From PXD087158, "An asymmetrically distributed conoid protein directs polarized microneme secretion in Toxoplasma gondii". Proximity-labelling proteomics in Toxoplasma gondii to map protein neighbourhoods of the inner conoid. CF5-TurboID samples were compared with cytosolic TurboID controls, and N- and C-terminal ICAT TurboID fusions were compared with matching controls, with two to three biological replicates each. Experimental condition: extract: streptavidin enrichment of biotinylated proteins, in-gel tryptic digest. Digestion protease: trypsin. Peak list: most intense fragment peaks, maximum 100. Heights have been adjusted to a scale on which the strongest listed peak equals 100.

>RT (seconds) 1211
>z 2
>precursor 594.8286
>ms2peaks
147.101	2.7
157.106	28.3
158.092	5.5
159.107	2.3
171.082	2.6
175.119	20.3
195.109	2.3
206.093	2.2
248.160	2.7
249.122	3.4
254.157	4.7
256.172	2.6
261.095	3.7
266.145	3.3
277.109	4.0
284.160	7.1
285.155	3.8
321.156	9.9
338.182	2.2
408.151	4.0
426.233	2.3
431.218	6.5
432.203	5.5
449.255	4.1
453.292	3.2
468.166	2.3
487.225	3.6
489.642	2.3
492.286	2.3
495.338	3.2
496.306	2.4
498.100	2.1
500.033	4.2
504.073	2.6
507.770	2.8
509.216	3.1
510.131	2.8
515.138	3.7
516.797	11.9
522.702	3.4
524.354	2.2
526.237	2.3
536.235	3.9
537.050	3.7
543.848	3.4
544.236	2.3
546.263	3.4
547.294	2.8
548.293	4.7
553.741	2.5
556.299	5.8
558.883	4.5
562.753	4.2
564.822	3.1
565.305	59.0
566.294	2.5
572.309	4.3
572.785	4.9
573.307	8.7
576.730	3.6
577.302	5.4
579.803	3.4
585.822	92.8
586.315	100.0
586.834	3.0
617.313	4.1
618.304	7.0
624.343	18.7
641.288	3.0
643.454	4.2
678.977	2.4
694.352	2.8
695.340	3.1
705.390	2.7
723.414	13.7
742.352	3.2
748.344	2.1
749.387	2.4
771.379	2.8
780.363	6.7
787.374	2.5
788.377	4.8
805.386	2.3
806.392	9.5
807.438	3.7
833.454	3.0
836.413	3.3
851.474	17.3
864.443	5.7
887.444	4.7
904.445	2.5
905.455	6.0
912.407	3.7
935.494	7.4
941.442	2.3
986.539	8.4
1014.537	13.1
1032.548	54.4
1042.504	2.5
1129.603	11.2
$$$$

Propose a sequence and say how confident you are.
{"RPAGLEVQYR": "99%"}

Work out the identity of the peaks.
157.106 y1-18 | 158.092 y1-17 | 175.119 y1 | 248.160 b5(2+) | 254.157 b2 | 321.156 y2-17 | 338.182 y2 | 507.770 b9(2+) | 547.294 y4-18 | 565.305 y4 | 585.822 parent-18(2+) | 586.315 parent-17(2+) | 624.343 b6 | 694.352 y5 | 723.414 b7 | 807.438 y6 | 833.454 b8-18 | 851.474 b8 | 935.494 y8 | 986.539 a9 | 1014.537 b9 | 1032.548 y9

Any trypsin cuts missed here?
Count: 0.

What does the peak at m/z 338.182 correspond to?
m/z 338.182 = y2; the last 2 residues (YR), charge 1+.

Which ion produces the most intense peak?
The ion observed at m/z 586.315 is parent-17(2+). It represents the whole peptide after loss of ammonia.

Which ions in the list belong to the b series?
b2, b5, b6, b7, b8 and b9.